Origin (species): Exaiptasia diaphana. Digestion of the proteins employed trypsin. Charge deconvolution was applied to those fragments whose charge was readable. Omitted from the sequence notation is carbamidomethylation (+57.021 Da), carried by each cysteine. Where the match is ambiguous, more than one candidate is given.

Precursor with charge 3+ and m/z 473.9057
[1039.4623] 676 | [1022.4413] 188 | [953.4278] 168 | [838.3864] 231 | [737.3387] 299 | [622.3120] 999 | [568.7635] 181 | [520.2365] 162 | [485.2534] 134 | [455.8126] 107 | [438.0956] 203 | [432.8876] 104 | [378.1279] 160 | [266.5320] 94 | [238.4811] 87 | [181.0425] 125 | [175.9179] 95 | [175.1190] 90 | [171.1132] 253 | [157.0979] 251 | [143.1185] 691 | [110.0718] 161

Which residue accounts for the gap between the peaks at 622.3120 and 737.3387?
For a gap of 115.0267, the match is aspartate (D), with residue mass 115.0269.

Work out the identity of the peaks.
175.12	y1 +R
485.25	y3 +FY
622.31	y4 +H
737.34	y5 +D
838.39	y6 +T
1039.46	y8 +SN
520.24	y8²⁺
568.76	y9²⁺ +P
171.11	b2 +GL
1022.44	y8-NH3
143.12	a2
110.07	imm H

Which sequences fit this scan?
  GLLPSNTDHFYR (99%)

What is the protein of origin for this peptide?
Carbonic anhydrase (A0A913WTA9), residues 245 to 256 (other genes whose proteins hold it: 1).

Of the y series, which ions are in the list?
y1, y3, y4, y5, y6, y8 and y9.

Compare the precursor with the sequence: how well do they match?
Computed m/z 473.9054, giving +0.7 ppm error.

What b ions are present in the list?
b2.